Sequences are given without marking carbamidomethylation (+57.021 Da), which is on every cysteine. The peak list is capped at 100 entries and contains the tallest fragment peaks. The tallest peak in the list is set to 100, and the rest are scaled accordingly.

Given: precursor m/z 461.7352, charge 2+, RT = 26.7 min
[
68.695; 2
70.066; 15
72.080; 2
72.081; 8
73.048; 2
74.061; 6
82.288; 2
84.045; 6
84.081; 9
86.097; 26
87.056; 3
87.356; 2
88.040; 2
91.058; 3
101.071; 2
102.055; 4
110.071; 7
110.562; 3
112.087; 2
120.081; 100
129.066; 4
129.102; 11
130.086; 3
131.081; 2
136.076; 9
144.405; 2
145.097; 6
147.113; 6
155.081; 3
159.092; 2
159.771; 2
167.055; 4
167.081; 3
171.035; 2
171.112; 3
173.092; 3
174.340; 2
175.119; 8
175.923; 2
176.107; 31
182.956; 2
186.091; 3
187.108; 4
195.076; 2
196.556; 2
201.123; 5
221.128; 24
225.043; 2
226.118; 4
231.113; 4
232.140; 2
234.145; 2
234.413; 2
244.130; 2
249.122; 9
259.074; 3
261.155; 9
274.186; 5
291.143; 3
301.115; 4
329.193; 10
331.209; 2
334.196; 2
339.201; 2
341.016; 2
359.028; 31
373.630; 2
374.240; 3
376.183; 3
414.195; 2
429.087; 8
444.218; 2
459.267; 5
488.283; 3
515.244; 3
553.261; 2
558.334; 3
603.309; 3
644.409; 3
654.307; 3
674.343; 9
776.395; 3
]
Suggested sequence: FTADNLNK 99%
Mods: none
Formula: C40H63N11O14
Theoretical neutral mass: 921.4556 Da
Precursor mass error: +0.3 ppm
Bonds covered: 6 of 7
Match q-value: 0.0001
Source protein: Serine--tRNA ligase, cytoplasmic (SARS1, A0A671UBC4)
Residues: 90-97
Species: Sparus aurata
Order taken from the database: F1-T2
Ion assignments:
74.061: imm T
84.081: imm K-17
86.097: imm L/I
87.056: imm N
88.040: imm D
120.081: imm F
129.102: y1-18
130.086: y1-17
147.113: y1
221.128: a2
231.113: b2-18
244.130: y2-17
249.122: b2
261.155: y2
301.115: internal ADN
374.240: y3
414.195: internal ADNL
488.283: y4
603.309: y5
674.343: y6

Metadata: The sample originates from Sparus aurata. Conditions of this sample: material: liver; trial: net handling; time: 45 days. The enzyme used for digestion was trypsin. The instrument in this experiment was Q Exactive.